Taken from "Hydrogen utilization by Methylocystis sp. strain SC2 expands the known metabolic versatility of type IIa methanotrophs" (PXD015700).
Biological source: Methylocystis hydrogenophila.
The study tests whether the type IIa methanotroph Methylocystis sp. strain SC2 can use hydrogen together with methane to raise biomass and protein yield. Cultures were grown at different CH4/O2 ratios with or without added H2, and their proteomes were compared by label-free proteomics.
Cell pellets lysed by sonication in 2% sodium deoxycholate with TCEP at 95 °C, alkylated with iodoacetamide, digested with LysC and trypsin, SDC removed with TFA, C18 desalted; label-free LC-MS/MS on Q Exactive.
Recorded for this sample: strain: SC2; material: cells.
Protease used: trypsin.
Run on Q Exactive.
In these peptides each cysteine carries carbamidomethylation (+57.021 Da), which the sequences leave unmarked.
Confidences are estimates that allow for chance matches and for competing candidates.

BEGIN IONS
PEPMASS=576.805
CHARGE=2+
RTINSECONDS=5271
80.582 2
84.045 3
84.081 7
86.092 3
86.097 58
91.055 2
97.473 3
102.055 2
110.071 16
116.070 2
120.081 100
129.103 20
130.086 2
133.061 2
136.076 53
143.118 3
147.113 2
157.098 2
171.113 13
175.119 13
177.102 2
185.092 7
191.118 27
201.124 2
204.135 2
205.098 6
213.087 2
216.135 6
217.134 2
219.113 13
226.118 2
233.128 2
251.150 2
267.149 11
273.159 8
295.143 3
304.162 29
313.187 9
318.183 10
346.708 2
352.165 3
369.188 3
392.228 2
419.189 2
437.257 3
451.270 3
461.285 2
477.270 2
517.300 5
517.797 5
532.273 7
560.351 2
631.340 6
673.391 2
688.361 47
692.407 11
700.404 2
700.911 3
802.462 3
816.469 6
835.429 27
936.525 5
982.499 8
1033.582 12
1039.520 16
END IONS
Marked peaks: imm E-H2O 84.05 | imm L/I 86.10 | imm E 102.06 | imm F 120.08 | int GV-CO 129.10 | a2 143.12 | int GV 157.10 | b2 171.11 | y1 175.12 | int GF-CO 177.10 | int GF 205.10 | int FF-CO 267.15 | int FF 295.14 | y2 304.16 | b3 318.18 | int GFF 352.17 | y3 419.19 | y4 532.27 | y5 631.34 | y6 688.36 | y7 835.43 | y8 982.50 | y9 1039.52
Peptide call: IGFFGVIDER, 99%
Modified residues: none | Chemical formula: C54H81N13O15 | Matched intensity: 61% | Measured neutral mass: 1151.595 Da